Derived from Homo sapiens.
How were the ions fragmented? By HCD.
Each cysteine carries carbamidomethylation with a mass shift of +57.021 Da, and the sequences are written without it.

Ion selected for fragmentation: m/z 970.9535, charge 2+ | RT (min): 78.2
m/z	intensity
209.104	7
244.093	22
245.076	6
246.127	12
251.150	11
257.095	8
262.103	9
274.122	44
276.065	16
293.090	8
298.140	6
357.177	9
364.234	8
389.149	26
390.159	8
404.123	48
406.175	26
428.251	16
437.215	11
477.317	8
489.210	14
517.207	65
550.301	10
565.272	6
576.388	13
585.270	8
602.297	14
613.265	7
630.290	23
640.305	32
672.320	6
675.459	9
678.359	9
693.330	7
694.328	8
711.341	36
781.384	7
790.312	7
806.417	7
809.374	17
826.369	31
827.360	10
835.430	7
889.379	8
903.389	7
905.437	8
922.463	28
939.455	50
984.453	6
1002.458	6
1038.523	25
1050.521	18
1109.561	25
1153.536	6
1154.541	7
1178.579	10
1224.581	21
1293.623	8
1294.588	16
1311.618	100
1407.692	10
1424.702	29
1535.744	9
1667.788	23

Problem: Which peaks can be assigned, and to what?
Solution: 209.104 (AH internal), 244.093 (y2-H2O), 245.076 (y2-NH3), 246.127 (a2), 251.150 (HL internal), 262.103 (y2), 274.122 (b2), 276.065 (CD internal), 357.177 (DQI internal), 389.149 (b3), 390.159 (y3), 404.123 (CDQ internal), 437.215 (LDAH internal), 489.210 (a4), 517.207 (b4), 602.297 (a5), 613.265 (b5-NH3), 630.290 (b5), 640.305 (y5), 693.330 (y6-H2O), 711.341 (y6), 826.369 (y7), 903.389 (b8), 939.455 (y8), 984.453 (b9-H2O), 1002.458 (b9), 1038.523 (y9), 1109.561 (y10), 1224.581 (y11), 1294.588 (y12-NH3), 1311.618 (y12), 1424.702 (y13), 1535.744 (y14-NH3), 1667.788 (y15)

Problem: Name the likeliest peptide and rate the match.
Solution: ICDQISDAVLDAHLQQD [very strong]